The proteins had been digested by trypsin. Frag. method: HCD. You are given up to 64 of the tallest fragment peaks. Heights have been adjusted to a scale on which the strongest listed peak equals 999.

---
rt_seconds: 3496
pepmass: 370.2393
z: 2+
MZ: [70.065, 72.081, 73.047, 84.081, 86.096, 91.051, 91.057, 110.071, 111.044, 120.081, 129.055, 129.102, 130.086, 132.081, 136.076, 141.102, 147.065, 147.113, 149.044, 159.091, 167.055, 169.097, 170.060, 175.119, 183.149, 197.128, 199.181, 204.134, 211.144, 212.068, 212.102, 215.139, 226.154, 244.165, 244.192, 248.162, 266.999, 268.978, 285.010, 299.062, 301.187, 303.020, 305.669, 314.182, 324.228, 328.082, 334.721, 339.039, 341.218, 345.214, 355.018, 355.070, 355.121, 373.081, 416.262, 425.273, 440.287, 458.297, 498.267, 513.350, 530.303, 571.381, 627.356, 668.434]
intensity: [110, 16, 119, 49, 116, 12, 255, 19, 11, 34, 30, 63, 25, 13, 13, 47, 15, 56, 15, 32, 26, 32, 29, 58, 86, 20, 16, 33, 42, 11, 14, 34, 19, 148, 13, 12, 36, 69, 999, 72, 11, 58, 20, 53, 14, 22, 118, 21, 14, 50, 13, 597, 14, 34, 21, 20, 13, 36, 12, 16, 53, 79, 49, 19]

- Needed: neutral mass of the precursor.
  Applying (m/z − 1.00728) × 2 yields 738.464 Da.

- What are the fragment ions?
  y1 147.113, y2 244.165, y3 345.214, y4 458.297, y5 571.381, y6 668.434, y6++ 334.721, b2 169.097, y1-H2O 129.102, y1-NH3 130.086, y2-H2O 226.154, y4-H2O 440.287, a2 141.102, int(PLI) 324.228, int(PLIT) 425.273, imm. P 70.065, imm. K-NH3 84.081, imm. L/I 86.096

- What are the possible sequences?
  APLITPK
Probability: 0.99
Also possible: none